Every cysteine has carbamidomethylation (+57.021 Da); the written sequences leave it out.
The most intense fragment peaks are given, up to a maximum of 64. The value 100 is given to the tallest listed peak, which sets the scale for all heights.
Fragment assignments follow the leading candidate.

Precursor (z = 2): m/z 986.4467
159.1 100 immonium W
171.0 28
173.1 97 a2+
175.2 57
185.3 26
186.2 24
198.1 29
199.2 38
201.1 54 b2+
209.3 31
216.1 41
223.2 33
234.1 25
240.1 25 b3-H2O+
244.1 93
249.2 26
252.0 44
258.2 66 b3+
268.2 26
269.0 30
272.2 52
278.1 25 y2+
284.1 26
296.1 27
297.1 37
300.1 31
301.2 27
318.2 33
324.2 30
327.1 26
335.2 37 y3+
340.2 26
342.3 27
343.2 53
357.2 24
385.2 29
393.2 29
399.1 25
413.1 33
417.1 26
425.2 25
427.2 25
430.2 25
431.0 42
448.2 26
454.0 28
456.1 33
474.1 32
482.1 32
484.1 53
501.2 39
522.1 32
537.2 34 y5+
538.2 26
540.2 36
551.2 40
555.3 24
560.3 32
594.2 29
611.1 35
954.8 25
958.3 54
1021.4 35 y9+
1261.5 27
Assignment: TVGWIAHWSEMHSDGMK
Estimated confidence: 0.90
Modifications: none
Formula: C87H126N24O25S2
Precursor error: +1.1 ppm
Explained intensity: 20%
Bond coverage: 6 of 16
Protein: Citrate synthase (gltA, P0ABH7)
Organism: Escherichia coli
Neutral mass: 1970.879 Da

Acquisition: Species: Escherichia coli. The peptides come from proteins digested with trypsin. Acquisition was done on Orbitrap Fusion Lumos. MS2 resolution: low (0.5 m/z tolerance).